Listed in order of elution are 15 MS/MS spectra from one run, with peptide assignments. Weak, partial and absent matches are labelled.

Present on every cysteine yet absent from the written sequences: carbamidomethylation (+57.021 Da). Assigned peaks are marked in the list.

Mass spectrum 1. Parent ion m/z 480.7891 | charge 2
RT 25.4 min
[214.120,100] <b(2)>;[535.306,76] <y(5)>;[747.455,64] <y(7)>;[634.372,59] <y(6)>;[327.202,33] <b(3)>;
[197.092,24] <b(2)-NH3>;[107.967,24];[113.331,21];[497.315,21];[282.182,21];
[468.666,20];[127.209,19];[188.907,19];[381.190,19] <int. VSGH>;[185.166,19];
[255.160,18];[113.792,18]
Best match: VNLVSGHVK[+8.0142]
Match confidence: moderate, 70%

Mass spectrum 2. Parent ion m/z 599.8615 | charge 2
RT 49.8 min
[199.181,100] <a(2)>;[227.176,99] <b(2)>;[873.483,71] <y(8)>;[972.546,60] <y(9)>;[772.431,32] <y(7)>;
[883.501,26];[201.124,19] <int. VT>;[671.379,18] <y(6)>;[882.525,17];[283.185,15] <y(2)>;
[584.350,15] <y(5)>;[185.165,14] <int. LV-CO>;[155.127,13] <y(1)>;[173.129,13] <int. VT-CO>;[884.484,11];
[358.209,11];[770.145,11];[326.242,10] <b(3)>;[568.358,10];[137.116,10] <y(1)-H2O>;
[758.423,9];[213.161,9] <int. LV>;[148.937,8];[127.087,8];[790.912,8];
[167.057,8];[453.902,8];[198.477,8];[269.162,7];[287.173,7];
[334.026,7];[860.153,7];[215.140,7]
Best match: LLVTTSTSLQK[+8.0142]
Match confidence: very strong, 99%

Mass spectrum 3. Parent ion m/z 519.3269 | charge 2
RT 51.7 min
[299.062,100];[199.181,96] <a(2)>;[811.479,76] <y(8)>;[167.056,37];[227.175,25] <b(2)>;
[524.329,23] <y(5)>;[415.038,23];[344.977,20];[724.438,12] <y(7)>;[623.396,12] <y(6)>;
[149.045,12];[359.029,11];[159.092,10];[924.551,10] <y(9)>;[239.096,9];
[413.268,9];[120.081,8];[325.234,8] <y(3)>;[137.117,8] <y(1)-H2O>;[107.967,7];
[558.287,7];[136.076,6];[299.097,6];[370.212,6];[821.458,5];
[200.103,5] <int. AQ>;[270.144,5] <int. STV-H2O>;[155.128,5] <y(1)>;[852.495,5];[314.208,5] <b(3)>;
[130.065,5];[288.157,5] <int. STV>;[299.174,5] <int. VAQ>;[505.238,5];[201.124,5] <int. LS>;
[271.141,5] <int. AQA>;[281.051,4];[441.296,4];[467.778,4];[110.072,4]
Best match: LLSTVAQAVK[+8.0142]
Match confidence: very strong, 99%

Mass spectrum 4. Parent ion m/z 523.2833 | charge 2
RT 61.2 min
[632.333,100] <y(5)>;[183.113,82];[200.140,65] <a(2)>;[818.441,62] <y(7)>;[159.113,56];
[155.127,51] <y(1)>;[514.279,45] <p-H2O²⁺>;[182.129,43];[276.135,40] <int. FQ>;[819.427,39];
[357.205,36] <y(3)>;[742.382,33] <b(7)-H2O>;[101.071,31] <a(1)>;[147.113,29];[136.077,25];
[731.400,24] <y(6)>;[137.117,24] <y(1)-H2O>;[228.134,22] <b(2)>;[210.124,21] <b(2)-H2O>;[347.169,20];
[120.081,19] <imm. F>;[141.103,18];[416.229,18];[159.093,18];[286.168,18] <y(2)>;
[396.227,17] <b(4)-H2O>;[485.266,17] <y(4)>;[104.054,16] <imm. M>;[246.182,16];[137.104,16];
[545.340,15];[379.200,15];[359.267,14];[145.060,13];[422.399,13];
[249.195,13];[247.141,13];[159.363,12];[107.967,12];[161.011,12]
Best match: QVSVFQAMK[+8.0142]
Match confidence: very strong, 99%

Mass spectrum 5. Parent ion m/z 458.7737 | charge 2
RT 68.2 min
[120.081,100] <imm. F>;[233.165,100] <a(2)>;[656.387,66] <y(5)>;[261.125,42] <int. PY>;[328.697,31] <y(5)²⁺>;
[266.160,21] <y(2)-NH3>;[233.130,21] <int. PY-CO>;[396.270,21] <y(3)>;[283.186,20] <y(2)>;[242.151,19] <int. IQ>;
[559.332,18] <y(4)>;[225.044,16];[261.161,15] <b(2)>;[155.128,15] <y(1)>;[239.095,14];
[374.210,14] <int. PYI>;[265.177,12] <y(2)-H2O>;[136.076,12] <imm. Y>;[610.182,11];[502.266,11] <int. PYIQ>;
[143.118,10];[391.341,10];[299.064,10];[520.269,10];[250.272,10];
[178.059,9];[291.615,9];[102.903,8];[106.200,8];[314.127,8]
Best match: LFPYIQK[+8.0142]
Match confidence: very strong, 99%

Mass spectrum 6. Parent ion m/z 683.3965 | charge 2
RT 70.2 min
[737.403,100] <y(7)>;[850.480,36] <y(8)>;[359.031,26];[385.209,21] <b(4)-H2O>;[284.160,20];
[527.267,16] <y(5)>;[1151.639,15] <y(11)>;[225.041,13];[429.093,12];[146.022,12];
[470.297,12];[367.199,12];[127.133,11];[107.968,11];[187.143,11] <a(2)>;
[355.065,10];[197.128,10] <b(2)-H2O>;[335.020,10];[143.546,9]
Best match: ITTSLLPINNGSK[+8.0142]
Match confidence: strong, 90%

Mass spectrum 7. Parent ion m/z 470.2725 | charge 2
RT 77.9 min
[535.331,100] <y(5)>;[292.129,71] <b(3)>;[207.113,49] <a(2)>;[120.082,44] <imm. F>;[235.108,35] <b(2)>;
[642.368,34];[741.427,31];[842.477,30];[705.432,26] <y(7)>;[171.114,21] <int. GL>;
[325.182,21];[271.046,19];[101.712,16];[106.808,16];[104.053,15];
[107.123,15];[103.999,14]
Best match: SFGLPSIGR[+6.0201]
Match confidence: weak, 60%

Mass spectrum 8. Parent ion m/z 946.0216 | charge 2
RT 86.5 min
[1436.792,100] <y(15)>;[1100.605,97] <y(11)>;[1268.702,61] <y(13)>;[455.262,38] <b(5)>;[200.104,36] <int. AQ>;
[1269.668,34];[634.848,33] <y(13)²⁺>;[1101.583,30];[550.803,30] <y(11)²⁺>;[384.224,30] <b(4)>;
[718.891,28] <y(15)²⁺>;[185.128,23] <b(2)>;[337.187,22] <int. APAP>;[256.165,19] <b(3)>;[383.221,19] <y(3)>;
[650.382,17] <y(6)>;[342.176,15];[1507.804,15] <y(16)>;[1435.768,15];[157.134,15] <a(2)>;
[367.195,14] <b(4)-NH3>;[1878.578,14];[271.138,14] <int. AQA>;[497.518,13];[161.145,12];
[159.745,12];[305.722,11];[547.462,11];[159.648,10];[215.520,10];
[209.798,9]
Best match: ALAQAPAPAPGPAQGPLPMK[+8.0142]
Match confidence: strong, 90%

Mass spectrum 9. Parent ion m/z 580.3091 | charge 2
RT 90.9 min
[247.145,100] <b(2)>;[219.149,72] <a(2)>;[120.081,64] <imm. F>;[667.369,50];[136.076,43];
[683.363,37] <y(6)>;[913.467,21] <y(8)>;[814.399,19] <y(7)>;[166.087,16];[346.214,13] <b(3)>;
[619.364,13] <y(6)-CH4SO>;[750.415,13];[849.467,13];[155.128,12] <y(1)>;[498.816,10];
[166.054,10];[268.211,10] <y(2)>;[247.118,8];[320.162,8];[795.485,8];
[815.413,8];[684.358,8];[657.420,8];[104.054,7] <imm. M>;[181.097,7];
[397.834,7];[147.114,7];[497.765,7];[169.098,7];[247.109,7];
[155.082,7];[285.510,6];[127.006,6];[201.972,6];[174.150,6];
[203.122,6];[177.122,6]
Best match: VFVMPNGM[+15.9949]LK[+8.0142]
Match confidence: weak, 60%
Other candidates: VFVM[+15.9949]PNGMLK[+8.0142] (weak, 40%)
Same sequence; the site is what is uncertain.

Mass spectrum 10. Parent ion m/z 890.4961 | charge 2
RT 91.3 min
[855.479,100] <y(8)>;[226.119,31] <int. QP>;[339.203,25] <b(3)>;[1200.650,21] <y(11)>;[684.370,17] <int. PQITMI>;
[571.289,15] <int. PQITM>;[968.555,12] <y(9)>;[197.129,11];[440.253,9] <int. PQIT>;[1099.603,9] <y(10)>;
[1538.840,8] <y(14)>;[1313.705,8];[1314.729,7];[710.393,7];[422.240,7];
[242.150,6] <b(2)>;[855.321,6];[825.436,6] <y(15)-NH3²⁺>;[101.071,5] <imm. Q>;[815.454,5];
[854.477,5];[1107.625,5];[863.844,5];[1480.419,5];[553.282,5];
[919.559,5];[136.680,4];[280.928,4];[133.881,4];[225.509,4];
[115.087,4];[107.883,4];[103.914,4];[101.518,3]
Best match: LQPQITMIPPSAQPPR[+6.0201]
Match confidence: strong, 85%

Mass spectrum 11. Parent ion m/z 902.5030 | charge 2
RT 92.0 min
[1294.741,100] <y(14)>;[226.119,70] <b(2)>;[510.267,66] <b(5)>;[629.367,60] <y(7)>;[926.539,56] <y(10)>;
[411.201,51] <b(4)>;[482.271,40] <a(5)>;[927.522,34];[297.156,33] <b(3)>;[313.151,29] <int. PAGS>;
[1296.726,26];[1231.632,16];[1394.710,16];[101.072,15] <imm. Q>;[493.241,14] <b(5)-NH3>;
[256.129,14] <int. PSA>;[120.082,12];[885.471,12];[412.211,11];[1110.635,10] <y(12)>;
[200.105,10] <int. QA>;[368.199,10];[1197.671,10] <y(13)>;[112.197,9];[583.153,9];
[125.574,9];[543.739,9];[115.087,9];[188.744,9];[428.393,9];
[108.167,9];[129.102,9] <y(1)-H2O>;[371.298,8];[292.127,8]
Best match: PQANVPSALPSLPAGSGLK
Match confidence: strong, 90%

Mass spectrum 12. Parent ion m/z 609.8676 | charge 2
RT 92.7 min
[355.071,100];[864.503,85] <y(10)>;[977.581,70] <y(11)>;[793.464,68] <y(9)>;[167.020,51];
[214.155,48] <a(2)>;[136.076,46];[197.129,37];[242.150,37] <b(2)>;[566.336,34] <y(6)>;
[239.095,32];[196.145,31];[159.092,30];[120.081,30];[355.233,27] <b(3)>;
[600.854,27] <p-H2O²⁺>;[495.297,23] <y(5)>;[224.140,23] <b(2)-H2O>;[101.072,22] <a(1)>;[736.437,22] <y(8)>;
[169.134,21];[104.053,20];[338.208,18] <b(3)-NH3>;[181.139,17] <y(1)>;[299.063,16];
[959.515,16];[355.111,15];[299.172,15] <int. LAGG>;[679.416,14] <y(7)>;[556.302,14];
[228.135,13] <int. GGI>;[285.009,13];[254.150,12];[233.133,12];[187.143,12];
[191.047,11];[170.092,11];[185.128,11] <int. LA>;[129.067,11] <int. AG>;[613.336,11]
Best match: QLLAGGIAGAVSR[+6.0201]
Match confidence: very strong, 99%

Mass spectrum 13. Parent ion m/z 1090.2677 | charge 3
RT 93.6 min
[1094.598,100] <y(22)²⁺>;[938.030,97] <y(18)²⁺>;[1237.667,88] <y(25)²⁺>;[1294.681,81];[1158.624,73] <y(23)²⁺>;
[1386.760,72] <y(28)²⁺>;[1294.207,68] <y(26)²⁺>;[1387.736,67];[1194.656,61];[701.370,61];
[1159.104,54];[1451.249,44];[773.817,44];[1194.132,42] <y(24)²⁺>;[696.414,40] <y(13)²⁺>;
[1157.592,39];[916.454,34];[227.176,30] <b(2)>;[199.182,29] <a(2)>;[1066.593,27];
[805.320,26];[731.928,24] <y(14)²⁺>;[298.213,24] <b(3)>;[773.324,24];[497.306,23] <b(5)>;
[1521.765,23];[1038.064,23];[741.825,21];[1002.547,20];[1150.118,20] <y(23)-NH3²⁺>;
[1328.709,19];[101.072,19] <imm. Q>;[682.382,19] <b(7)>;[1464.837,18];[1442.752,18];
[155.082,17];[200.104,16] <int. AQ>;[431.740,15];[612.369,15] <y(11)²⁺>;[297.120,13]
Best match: ILAAQGQLSAQGGAQPSVEAPAAPR[+6.0201]PTATQLTR[+6.0201]
Match confidence: strong, 90%

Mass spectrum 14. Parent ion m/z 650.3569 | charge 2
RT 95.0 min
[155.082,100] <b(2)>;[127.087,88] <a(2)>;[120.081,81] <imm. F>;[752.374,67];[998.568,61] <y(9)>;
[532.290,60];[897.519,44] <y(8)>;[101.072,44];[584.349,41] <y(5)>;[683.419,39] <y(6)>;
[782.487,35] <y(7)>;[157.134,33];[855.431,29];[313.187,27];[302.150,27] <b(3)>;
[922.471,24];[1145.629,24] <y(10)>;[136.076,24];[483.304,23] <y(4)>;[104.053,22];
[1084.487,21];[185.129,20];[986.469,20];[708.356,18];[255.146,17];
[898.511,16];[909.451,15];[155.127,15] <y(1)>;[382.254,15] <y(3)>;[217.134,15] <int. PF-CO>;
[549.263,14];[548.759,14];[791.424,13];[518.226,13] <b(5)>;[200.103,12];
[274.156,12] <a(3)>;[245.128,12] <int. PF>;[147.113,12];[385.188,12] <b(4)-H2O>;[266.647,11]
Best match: GPFTDVVTTNLK[+8.0142]
Match confidence: very strong, 99%

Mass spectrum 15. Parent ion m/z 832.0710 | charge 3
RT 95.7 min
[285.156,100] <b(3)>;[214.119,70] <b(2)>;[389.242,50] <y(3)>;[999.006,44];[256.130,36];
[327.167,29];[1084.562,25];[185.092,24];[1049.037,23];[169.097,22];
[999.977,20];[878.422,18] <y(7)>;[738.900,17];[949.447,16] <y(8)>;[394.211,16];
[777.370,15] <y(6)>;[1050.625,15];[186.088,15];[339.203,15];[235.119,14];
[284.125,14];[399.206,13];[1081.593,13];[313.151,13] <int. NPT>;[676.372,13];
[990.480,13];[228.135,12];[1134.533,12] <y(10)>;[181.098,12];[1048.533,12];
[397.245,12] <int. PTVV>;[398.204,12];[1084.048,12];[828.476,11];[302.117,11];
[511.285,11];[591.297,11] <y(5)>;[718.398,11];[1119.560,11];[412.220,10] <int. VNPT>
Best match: VNAVNPTVVMTSM[+15.9949]GQATWSDPHK[+8.0142]
Match confidence: weak, 45%
Other candidates: VNAVNPTVVM[+15.9949]TSMGQATWSDPHK[+8.0142] (weak, 40%)
Same sequence; the site is what is uncertain.

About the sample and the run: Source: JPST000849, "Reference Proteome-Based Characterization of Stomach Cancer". Sampled organism(s): Homo sapiens. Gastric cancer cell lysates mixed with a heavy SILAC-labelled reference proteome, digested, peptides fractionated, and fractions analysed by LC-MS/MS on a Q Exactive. Conditions of this sample: strain: MKN-45; material: cells; health: stomach cancer; fraction: fraction 7. Proteins were cut into peptides with trypsin. The instrument was Q Exactive, and the fragmentation method was HCD.